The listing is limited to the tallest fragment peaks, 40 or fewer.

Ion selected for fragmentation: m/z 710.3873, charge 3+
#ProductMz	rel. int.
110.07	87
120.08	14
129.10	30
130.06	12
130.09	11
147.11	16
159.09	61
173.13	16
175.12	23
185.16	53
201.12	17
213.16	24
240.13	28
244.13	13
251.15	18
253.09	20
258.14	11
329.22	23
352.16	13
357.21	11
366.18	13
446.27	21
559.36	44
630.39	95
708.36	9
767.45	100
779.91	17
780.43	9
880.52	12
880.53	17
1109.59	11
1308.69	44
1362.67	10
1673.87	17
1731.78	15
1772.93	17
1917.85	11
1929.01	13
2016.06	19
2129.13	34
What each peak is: y_1 +R at 175.12 | y_4 +SLA at 446.27 | y_5 +L at 559.36 | y_6 +A at 630.39 | y_7 +H at 767.45 | y_8 +L at 880.53 | y_10 +ND at 1109.59 | y_12 +AQ at 1308.69 | y_14++ +HL at 779.91 | y_15 +D at 1673.87 | y_16 +V at 1772.93 | y_18 +GV at 1929.01 | y_19 +S at 2016.06 | b_2 +LS at 201.12 | b_3 +G at 258.14 | b_4 +V at 357.21 | b_7 +VDH at 708.36 | b_3-H2O at 240.13 | a_2 at 173.13 | a_4 at 329.22 | prec at 2129.13 | internal SGV at 244.13 | internal HL at 251.15 | internal DH at 253.09 | internal VDH at 352.16 | internal DHL at 366.18 | imm(H) at 110.07
Leading candidate: LSGVVDHLAQNDLHALSLAR
Reliability: near certain, 99%
Alternative assignments: none in contention
Formula: C92H153N29O29
Calculated mass: 2128.1389 Da
Share of listed intensity explained: 73%

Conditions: Peptides were generated by digestion with trypsin. These spectra were measured on Q Exactive. Note that fragments of known charge are reported as if singly charged.